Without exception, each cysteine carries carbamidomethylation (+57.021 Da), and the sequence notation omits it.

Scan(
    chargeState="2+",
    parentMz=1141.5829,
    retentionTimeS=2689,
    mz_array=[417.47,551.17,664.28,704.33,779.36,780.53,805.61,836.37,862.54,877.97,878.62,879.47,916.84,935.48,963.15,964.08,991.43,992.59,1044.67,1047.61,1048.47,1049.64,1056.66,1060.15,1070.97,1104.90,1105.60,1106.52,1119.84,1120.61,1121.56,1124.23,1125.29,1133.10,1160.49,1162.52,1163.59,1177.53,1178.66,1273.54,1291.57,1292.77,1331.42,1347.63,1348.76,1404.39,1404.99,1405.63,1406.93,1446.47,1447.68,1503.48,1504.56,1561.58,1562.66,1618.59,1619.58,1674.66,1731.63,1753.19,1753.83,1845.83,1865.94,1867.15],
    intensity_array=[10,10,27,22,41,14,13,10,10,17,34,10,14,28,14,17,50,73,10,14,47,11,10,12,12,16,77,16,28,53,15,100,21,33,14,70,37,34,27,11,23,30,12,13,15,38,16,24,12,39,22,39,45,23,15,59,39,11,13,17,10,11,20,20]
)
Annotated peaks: b9+ at 991.43, b15+ isotope at 1504.56, y7+ at 779.36, b14+ at 1446.47, b15+ at 1503.48, y14+ at 1404.39, b8+ at 878.62, y13+ at 1291.57, y12-H2O+ at 1160.49, y7+ isotope at 780.53, y13-H2O+ at 1273.54, b8+ isotope at 879.47, y8+ at 836.37
Top candidate: M[Oxidation]HPLPGTQLLDVAGGTGDIAFR
P(correct): 0.90
Mods: oxidation on M1 | Source protein: 2-methoxy-6-polyprenyl-1,4-benzoquinol methylase, mitochondrial (COQ5, Q5HYK3) | Protein positions: 102-123 | Protein's organism: Homo sapiens

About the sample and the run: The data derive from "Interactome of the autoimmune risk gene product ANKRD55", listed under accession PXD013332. The sample was prepared from Homo sapiens. The sample: strain: HEK293; material: cells; genotype: overexpression of FLAG-ANKRD55 isoform 001; extract: total protein extract, FLAG immunoprecipitate; method: nanoLC-MS/MS, LTQ Orbitrap XL, DDA CID. Protein digestion was performed with trypsin. Fragmented using CID. Low-resolution MS/MS; allow 0.5 m/z on fragment masses.